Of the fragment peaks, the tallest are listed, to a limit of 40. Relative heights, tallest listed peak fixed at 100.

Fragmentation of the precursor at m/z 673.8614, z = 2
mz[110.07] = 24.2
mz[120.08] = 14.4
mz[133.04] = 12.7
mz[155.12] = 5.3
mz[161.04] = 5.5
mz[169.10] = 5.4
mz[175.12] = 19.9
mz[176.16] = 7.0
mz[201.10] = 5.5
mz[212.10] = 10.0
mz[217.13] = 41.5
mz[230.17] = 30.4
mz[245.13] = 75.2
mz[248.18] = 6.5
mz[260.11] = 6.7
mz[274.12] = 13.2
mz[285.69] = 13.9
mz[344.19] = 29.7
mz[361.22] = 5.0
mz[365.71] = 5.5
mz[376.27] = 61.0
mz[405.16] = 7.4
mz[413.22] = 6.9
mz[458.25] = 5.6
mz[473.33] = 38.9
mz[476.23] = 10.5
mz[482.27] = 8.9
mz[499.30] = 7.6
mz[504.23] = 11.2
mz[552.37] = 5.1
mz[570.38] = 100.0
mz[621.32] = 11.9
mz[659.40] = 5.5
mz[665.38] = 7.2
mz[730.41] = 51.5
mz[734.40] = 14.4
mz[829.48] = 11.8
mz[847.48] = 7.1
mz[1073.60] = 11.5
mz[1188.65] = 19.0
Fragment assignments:
m/z 376.27: y1 +K(tmt)
m/z 473.33: y2 +P
m/z 570.38: y3 +P
m/z 730.41: y4 +C(cam)
m/z 365.71: y4++
m/z 829.48: y5 +V
m/z 1073.60: y7 +PF
m/z 274.12: b2 +C(cam)I
m/z 552.37: y3-H2O
m/z 133.04: a1
m/z 217.13: internal PF-CO
m/z 245.13: internal PF
m/z 260.11: internal VC(cam)
m/z 344.19: internal PFV
m/z 504.23: internal PFVC(cam)
m/z 120.08: imm. F
m/z 230.17: whole tag
Rank 1: C(cam)IPFVC(cam)PPK(tmt) [0.99]
Elemental formula: C59[13C]4H100N13[15N]O14S2 | Theoretical neutral mass: 1345.7089 Da | Precursor mass error: -0.5 ppm | Matched intensity: 70% | Bonds covered: 6 of 8 | Protein's organism: Nematostella vectensis | Neutral mass: 1345.708 Da

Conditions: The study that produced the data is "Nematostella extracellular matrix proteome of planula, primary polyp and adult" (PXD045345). The sample material stems from Nematostella vectensis. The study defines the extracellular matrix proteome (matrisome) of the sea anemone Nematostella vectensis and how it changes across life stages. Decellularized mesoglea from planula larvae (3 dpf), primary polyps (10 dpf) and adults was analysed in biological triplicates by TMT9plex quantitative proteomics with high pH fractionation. Sample conditions: material: decellularized mesoglea (extracellular matrix). Proteolysis was carried out with trypsin. Which instrument? Q Exactive.